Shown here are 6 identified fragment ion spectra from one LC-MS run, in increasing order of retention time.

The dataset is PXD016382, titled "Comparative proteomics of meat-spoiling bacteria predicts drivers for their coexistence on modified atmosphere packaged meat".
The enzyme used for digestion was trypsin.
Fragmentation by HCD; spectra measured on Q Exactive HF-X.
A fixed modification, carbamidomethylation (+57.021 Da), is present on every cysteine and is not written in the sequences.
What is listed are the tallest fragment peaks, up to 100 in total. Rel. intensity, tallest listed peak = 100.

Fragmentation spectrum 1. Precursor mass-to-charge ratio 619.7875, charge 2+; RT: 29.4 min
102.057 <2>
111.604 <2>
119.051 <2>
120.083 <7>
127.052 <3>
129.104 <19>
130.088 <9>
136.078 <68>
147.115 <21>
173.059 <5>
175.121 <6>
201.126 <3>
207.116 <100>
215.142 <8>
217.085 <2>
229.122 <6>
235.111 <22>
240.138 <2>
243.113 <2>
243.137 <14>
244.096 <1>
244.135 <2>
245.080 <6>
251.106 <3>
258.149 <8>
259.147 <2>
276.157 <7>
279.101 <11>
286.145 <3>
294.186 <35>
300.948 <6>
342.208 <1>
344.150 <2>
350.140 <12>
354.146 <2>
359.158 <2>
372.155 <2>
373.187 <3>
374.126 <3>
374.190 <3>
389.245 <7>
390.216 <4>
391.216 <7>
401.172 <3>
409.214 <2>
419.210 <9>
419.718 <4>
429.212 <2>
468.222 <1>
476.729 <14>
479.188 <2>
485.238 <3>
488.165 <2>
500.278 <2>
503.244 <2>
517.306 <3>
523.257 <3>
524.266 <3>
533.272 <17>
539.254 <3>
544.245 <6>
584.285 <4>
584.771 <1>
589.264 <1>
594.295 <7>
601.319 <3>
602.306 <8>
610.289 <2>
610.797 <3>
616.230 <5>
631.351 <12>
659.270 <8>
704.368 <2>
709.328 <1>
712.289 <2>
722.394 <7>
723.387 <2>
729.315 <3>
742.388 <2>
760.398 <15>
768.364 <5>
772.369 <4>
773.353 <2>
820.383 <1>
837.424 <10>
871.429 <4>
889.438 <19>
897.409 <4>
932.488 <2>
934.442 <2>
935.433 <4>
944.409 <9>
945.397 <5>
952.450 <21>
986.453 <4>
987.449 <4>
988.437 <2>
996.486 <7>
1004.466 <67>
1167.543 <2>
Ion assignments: 147.115 [y1] | 276.157 [y2] | 389.245 [y3] | 517.306 [y4] | 631.351 [y5] | 760.398 [y6] | 889.438 [y7] | 1004.466 [y8] | 1167.543 [y9] | 235.111 [b2] | 350.140 [b3] | 479.188 [b4] | 129.104 [y1-H2O] | 130.088 [y1-NH3] | 258.149 [y2-H2O] | 500.278 [y4-NH3] | 742.388 [y6-H2O] | 871.429 [y7-H2O] | 986.453 [y8-H2O] | 987.449 [y8-NH3] | 207.116 [a2] | 215.142 [IE-CO internal] | 217.085 [DE-CO internal] | 243.113 [NQ internal] | 243.137 [IE internal] | 244.096 [EN internal] | 245.080 [DE internal] | 251.106 [YD-CO internal] | 279.101 [YD internal] | 354.146 [ENQ-H2O internal] | 372.155 [ENQ internal] | 374.126 [DEE internal] | 102.057 [imm(E)] | 136.078 [imm(Y)]
Peptide candidates:
  AYDEENQIEK, high
Calculated mass: 1237.5463 Da; Precursor error: +11.4 ppm; Bond coverage: 9 of 9; Neutral mass: 1237.560 Da
Looks chimeric with: GDINDKANDFK, charge 2, m/z 618.81; its peaks: 173.059 [b2] | 286.145 [b3] | 294.186 [y2] | 409.214 [y3] | 523.257 [y4] | 594.295 [y5] | 722.394 [y6] | 837.424 [y7]

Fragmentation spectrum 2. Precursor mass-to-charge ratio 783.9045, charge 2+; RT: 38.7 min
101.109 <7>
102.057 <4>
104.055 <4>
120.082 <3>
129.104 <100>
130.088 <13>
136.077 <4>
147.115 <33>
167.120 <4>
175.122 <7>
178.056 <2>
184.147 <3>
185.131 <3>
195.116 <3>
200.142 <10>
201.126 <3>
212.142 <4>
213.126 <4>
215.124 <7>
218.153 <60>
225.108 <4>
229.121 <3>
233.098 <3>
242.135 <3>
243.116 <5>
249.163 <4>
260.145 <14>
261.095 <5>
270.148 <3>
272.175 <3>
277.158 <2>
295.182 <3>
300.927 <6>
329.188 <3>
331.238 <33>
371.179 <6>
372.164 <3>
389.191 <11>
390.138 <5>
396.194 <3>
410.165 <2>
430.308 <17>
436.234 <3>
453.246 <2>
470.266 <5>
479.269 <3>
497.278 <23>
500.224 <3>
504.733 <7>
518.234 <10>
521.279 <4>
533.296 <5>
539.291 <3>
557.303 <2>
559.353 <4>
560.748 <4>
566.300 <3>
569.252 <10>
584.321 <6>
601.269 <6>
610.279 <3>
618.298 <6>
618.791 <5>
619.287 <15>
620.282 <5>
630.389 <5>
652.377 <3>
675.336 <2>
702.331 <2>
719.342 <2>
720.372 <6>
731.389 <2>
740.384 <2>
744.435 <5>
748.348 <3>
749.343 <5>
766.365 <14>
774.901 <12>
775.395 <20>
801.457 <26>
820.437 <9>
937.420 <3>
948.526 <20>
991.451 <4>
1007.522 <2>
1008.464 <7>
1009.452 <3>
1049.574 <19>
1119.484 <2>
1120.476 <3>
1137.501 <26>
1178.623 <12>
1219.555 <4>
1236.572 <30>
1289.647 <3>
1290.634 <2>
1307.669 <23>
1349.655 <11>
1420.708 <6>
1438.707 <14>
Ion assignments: 147.115 [y1] | 218.153 [y2] | 331.238 [y3] | 430.308 [y4] | 559.353 [y5] | 630.389 [y6] | 744.435 [y7] | 801.457 [y8] | 948.526 [y9] | 1049.574 [y10] | 1178.623 [y11] | 1307.669 [y12] | 1438.707 [y13] | 260.145 [b2] | 389.191 [b3] | 518.234 [b4] | 619.287 [b5] | 937.420 [b8] | 1008.464 [b9] | 504.733 [b9²⁺] | 1137.501 [b10] | 569.252 [b10²⁺] | 1236.572 [b11] | 618.791 [b11²⁺] | 1349.655 [b12] | 675.336 [b12²⁺] | 1420.708 [b13] | 129.104 [y1-H2O] | 130.088 [y1-NH3] | 200.142 [y2-H2O] | 201.126 [y2-NH3] | 1289.647 [y12-H2O] | 1290.634 [y12-NH3] | 242.135 [b2-H2O] | 243.116 [b2-NH3] | 371.179 [b3-H2O] | 372.164 [b3-NH3] | 500.224 [b4-H2O] | 601.269 [b5-H2O] | 748.348 [b6-H2O] | 1119.484 [b10-H2O] | 1120.476 [b10-NH3] | 560.748 [b10-NH3²⁺] | 1219.555 [b11-NH3] | 610.279 [b11-NH3²⁺] | 702.331 [b13-NH3²⁺] | 101.109 [a1] | 774.901 [prec-H2O²⁺] | 775.395 [prec-NH3²⁺] | 185.131 [IA internal] | 229.121 [EV internal] | 233.098 [ME-CO internal] | 261.095 [ME internal] | 390.138 [MEE internal] | 102.057 [imm(E)] | 104.055 [imm(M)] | 120.082 [imm(F)]
Peptide candidates:
  KMEETFGNAEVIAK, high
Calculated mass: 1565.7759 Da; Precursor error: +11.8 ppm; Bond coverage: 13 of 13; Neutral mass: 1565.794 Da

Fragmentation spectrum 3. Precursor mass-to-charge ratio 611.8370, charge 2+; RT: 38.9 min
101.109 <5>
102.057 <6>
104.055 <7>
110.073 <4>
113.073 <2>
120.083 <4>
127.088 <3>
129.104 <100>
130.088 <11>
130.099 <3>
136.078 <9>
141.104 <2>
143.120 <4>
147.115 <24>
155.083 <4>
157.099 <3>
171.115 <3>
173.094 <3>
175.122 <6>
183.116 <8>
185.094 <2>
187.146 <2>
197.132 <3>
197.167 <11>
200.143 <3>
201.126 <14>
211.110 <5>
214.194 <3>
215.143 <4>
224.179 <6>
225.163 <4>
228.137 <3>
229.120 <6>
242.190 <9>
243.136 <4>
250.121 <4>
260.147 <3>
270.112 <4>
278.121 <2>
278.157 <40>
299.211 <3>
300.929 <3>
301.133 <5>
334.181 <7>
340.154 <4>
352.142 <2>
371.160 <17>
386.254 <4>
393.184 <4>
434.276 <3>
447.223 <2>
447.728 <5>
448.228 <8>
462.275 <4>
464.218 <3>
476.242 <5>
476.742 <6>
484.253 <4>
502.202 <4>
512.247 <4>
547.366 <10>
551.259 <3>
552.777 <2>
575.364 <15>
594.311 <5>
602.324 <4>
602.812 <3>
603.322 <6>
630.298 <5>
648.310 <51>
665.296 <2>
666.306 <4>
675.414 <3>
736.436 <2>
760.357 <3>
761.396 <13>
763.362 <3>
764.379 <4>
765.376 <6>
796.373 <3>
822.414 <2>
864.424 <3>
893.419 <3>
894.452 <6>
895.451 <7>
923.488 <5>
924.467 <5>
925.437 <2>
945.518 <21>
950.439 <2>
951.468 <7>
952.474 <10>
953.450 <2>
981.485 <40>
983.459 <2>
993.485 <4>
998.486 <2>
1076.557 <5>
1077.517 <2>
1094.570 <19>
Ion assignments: 147.115 [y1] | 278.157 [y2] | 393.184 [y3] | 551.259 [y5] | 648.310 [y6] | 761.396 [y7] | 924.467 [y8] | 981.485 [y9] | 1094.570 [y10] | 242.190 [b2] | 299.211 [b3] | 462.275 [b4] | 575.364 [b5] | 945.518 [b9] | 1076.557 [b10] | 129.104 [y1-H2O] | 130.088 [y1-NH3] | 260.147 [y2-H2O] | 630.298 [y6-H2O] | 224.179 [b2-H2O] | 225.163 [b2-NH3] | 101.109 [a1] | 214.194 [a2] | 547.366 [a5] | 603.322 [prec-NH3²⁺] | 143.120 [LG-CO internal] | 157.099 [PS-CO internal] | 171.115 [LG internal] | 185.094 [PS internal] | 334.181 [LGY internal] | 371.160 [PSAD internal] | 502.202 [PSADM internal] | 104.055 [imm(M)] | 136.078 [imm(Y)]
Peptide candidates:
  KLGYLPSADMK, high
Calculated mass: 1221.6427 Da; Precursor error: +13.6 ppm; Bond coverage: 9 of 10; Neutral mass: 1221.659 Da

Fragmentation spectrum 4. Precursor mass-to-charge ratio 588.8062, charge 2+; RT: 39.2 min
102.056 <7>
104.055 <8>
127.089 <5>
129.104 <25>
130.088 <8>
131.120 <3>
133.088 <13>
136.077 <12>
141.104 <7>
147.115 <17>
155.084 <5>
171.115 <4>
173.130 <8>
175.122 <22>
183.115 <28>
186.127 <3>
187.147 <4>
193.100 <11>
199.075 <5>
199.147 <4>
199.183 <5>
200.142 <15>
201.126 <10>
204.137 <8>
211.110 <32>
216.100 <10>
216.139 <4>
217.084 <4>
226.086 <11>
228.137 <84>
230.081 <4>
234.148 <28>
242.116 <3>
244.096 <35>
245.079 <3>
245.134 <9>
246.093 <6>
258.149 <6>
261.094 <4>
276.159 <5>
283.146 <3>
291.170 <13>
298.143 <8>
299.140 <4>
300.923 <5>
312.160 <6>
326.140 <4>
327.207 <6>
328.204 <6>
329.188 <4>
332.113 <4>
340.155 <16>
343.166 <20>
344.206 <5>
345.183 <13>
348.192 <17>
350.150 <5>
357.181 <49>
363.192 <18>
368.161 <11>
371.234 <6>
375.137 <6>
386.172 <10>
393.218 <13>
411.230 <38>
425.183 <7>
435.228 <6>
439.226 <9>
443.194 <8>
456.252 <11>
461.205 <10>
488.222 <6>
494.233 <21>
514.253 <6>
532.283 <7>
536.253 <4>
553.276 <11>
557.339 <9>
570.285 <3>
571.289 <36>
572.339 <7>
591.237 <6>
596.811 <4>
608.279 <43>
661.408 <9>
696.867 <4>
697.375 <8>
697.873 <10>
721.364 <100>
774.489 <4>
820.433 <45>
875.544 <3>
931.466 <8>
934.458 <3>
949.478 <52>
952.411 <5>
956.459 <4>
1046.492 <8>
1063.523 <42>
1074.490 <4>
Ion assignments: 147.115 [y1] | 234.148 [y2] | 363.192 [y3] | 494.233 [y4] | 608.279 [y5] | 721.364 [y6] | 820.433 [y7] | 949.478 [y8] | 1063.523 [y9] | 228.137 [b2] | 357.181 [b3] | 456.252 [b4] | 129.104 [y1-H2O] | 130.088 [y1-NH3] | 216.139 [y2-H2O] | 345.183 [y3-H2O] | 931.466 [y8-H2O] | 1046.492 [y9-NH3] | 211.110 [b2-NH3] | 340.155 [b3-NH3] | 439.226 [b4-NH3] | 200.142 [a2] | 329.188 [a3] | 199.075 [ES-H2O internal] | 216.100 [NE-CO internal] | 217.084 [ES internal] | 226.086 [NE-H2O internal] | 244.096 [NE internal] | 246.093 [NM internal] | 261.094 [ME internal] | 327.207 [VLN internal] | 343.166 [NEV internal] | 375.137 [NME internal] | 488.222 [LNME internal] | 102.056 [imm(E)] | 104.055 [imm(M)]
Peptide candidates:
  INEVLNMESK, high
Calculated mass: 1175.5856 Da; Precursor error: +10.4 ppm; Bond coverage: 9 of 9; Neutral mass: 1175.598 Da

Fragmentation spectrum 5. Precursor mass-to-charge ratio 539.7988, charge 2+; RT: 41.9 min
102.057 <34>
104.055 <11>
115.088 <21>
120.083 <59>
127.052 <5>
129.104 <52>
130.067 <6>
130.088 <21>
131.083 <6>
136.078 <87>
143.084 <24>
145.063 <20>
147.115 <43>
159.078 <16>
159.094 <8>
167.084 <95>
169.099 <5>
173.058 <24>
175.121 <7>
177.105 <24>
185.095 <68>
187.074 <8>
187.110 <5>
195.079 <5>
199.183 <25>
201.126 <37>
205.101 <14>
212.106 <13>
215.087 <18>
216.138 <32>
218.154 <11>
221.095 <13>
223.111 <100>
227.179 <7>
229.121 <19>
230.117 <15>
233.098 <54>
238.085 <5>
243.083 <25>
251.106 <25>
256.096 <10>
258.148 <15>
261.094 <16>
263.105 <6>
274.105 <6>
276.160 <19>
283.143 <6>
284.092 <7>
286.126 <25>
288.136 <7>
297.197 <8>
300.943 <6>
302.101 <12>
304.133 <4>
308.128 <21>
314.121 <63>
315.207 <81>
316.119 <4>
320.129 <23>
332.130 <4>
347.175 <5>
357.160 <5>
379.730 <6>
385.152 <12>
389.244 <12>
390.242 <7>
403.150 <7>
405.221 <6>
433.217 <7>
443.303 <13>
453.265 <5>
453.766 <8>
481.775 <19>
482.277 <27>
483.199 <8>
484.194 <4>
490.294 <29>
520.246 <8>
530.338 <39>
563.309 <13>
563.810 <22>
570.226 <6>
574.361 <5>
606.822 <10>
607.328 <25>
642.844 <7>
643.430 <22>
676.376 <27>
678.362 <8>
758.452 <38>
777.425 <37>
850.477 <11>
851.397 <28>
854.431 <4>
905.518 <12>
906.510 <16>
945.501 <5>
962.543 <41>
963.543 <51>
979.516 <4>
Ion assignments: 147.115 [y1] | 390.242 [y4] | 574.361 [y6] | 850.477 [y8] | 979.516 [y9] | 229.121 [b2] | 129.104 [y1-H2O] | 130.088 [y1-NH3] | 201.126 [a2] | 102.057 [imm(E)] | 120.083 [imm(F)]
Peptide candidates:
  VEEFALAATK, fairly high
Calculated mass: 1077.5706 Da; Precursor error: +11.5 ppm; Bond coverage: 5 of 9; Neutral mass: 1077.583 Da
Looks chimeric with: EMAASYGFDISKPAK, charge 3, m/z 538.94; its peaks: 218.154 [y2] | 261.094 [b2] | 315.207 [y3] | 332.130 [b3] | 443.303 [y4] | 530.338 [y5] | 758.452 [y7] | 905.518 [y8] | 962.543 [y9]

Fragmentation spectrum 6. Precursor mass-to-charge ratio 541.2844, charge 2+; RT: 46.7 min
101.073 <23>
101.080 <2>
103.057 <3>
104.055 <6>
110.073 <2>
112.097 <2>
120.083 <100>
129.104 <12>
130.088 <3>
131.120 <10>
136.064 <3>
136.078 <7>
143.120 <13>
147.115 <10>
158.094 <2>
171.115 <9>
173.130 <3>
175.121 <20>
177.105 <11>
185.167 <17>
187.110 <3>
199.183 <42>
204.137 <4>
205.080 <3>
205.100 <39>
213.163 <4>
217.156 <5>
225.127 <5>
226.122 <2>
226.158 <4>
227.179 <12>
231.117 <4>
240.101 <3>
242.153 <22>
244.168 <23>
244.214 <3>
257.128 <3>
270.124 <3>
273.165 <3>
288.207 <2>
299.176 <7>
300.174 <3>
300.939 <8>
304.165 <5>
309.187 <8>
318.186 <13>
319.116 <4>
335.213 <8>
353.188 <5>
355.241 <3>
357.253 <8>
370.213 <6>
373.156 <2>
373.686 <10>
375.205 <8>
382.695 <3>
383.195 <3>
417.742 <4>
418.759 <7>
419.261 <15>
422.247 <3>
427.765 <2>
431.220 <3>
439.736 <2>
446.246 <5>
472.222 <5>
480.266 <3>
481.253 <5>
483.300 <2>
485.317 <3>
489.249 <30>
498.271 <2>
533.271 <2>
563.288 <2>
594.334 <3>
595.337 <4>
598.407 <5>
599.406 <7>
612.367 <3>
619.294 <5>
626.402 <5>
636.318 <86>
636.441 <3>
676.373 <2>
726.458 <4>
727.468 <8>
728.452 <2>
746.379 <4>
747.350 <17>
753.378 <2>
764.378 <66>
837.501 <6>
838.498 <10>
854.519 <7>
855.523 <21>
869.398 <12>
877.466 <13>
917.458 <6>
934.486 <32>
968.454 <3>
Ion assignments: 175.121 [y1] | 304.165 [y2] | 375.205 [y3] | 489.249 [y4] | 636.318 [y5] | 764.378 [y6] | 382.695 [y6²⁺] | 877.466 [y7] | 934.486 [y8] | 205.100 [b2] | 318.186 [b3] | 446.246 [b4] | 158.094 [y1-NH3] | 472.222 [y4-NH3] | 619.294 [y5-NH3] | 747.350 [y6-NH3] | 373.686 [y6-H2O²⁺] | 917.458 [y8-NH3] | 300.174 [b3-H2O] | 177.105 [a2] | 143.120 [GL-CO internal] | 171.115 [GL internal] | 242.153 [LQ internal] | 299.176 [GLQ internal] | 101.073 [imm(Q)] | 120.083 [imm(F)]
Peptide candidates:
  FGLQFNAER, high
Calculated mass: 1080.5352 Da; Precursor error: +17.6 ppm; Bond coverage: 8 of 8; Neutral mass: 1080.554 Da
Looks chimeric with: LIQQLQLPK, charge 2, m/z 540.85; its peaks: 147.115 [y1] | 227.179 [b2] | 244.168 [y2] | 355.241 [b3] | 357.253 [y3] | 483.300 [b4] | 485.317 [y4] | 726.458 [y6] | 854.519 [y7]